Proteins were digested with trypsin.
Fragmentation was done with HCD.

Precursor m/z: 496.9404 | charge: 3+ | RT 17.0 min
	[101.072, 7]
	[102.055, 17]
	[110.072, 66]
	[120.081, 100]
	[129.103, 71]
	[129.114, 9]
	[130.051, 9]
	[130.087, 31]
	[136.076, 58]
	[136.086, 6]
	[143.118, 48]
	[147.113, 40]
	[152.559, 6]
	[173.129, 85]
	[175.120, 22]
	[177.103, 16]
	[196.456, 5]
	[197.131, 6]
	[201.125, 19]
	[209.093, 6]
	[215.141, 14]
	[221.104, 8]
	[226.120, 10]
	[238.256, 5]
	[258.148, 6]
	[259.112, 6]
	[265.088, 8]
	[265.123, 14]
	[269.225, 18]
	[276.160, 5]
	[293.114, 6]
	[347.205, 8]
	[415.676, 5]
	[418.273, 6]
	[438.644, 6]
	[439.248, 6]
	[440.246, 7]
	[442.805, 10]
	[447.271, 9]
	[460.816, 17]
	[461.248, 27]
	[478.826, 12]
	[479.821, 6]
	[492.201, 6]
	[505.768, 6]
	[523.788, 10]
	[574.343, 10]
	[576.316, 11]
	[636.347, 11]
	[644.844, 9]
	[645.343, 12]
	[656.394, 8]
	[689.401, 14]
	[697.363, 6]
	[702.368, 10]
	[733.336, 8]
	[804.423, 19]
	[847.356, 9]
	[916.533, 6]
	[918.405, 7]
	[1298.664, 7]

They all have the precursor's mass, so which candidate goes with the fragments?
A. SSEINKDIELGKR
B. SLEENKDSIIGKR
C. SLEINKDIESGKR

Choice C, SLEINKDIESGKR.

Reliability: 99%
Peak annotations:
102.055,Imm-E
129.114,Imm-R
173.129,a2
175.120,y1
201.125,b2
447.271,y4
523.788,y9++
576.316,y5
636.347,y11-NH3++
644.844,y11++
645.343,y11++ 13C
689.401,y6
804.423,y7